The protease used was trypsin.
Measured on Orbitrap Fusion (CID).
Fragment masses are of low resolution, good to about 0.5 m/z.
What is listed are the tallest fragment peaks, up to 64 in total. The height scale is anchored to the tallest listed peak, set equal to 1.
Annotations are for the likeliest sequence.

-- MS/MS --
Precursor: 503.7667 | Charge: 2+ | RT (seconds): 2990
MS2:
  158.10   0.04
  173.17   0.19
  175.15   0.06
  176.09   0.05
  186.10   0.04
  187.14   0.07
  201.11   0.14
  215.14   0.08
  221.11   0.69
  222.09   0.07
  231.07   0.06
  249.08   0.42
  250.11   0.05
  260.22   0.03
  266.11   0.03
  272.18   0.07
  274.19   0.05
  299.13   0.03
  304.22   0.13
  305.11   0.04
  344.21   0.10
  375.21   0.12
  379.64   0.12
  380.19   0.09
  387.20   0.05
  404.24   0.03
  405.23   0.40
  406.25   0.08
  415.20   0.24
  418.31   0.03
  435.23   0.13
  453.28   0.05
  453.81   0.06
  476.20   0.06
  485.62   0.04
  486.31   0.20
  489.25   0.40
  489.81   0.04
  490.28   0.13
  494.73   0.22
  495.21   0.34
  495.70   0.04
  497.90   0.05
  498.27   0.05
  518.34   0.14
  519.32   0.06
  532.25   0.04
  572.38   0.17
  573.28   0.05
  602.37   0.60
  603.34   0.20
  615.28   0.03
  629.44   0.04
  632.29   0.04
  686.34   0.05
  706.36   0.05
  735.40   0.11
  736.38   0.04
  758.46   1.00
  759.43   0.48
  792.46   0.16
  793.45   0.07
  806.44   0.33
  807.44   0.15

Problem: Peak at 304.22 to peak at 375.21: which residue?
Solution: The gap is 70.99, which matches alanine (A), residue mass 71.04.

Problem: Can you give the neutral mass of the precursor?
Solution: The value is 1005.519 Da, the product of (m/z − 1.00728) and 2.

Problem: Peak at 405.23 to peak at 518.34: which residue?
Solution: A gap of 113.11 fits leucine or isoleucine (L/I), residue mass 113.08.

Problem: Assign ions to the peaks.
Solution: 175.15 [y1] | 304.22 [y2] | 375.21 [y3] | 489.25 [y4] | 602.37 [y5] | 405.23 [b3] | 518.34 [b4] | 632.29 [b5] | 158.10 [y1-NH3] | 387.20 [b3-H2O] | 615.28 [b5-NH3] | 686.34 [b6-NH3] | 249.08 [a2] | 495.21 [p-H2O(2+)] | 406.25 [b3 iso1] | 519.32 [b4 iso1] | 603.34 [y5 iso1]

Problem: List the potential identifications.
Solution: EFKLNAER (very strong)

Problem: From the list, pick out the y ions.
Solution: y1, y2, y3, y4 and y5.